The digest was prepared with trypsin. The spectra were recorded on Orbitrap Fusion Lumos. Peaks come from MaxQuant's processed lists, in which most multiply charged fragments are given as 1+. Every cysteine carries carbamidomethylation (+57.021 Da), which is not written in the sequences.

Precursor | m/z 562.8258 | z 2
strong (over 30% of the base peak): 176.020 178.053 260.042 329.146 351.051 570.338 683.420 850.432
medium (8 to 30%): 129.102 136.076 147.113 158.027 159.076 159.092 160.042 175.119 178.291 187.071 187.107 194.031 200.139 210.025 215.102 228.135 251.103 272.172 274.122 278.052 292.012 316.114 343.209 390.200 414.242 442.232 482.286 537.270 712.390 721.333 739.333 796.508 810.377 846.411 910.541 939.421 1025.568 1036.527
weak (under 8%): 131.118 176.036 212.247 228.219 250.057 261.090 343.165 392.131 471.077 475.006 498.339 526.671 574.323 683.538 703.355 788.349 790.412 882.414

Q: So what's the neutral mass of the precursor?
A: Result 1123.637 Da; calc: (m/z − 1.00728) × 2.

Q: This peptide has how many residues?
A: Peptide length = 10 residues.

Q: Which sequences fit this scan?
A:
1) VDNIIK(fo)AAPR - 0.90

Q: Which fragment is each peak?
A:
175.12  y1
187.11  a2
215.10  b2
272.17  y2
329.15  b3
343.21  y3
414.24  y4
442.23  b4
570.34  y5
683.42  y6
796.51  y7
910.54  y8
1025.57  y9

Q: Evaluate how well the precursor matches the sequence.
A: Theoretical m/z 562.8248; mass error +1.9 ppm.

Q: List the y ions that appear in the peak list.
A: y1, y2, y3, y4, y5, y6, y7, y8 and y9.

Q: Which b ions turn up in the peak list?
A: b2, b3 and b4.

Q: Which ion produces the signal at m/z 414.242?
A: The ion y4 accounts for m/z 414.242: the last 4 residues (AAPR), charge 1+.